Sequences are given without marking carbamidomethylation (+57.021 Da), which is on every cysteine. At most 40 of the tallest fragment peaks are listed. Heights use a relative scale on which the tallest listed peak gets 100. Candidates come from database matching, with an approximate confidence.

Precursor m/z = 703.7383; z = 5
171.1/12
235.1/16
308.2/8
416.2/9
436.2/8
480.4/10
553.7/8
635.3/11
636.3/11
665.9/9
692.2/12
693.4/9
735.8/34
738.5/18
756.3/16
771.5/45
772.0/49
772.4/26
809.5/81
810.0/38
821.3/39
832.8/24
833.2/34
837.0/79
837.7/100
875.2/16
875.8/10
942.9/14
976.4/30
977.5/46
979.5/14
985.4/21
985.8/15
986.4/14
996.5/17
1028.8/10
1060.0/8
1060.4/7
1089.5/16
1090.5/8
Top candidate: GIDFKEDGNILGHKLEYN[+0.9840]YNSHNVYIM[+15.9949]ADK 0.60; alternatively GIDFKEDGNILGHKLEYNYN[+0.9840]SHNVYIM[+15.9949]ADK 0.10; alternatively GIDFKEDGN[+0.9840]ILGHKLEYNYNSHNVYIM[+15.9949]ADK 0.05; alternatively GIDFKEDGNILGHKLEYNYNSHN[+0.9840]VYIM[+15.9949]ADK 0.05
The doubt is over which residue is modified.
Protein's organism: Aequorea victoria
Annotation (best match): 171.1 b2, 480.4 y4, 553.7 y9^2, 735.8 y12^2, 738.5 y6-H2O, 756.3 y6, 772.0 y19^3, 809.5 y20^3, 875.2 b16-H2O^2 or y14^2, 976.4 b9, 985.8 y25^3, 1060.0 y17^2, 1089.5 b10, 1090.5 b10 M+1

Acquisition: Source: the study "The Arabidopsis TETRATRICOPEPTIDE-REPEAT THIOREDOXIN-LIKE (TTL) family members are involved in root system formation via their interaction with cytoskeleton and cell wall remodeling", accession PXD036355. The sample was prepared from Arabidopsis thaliana. Recorded for this sample: material: seedlings (2-week-old); extract: anti-GFP immunoprecipitate. The sample was digested using trypsin. Note that the instrument was Orbitrap Fusion. The fragment scans are low resolution (about ±0.5 m/z).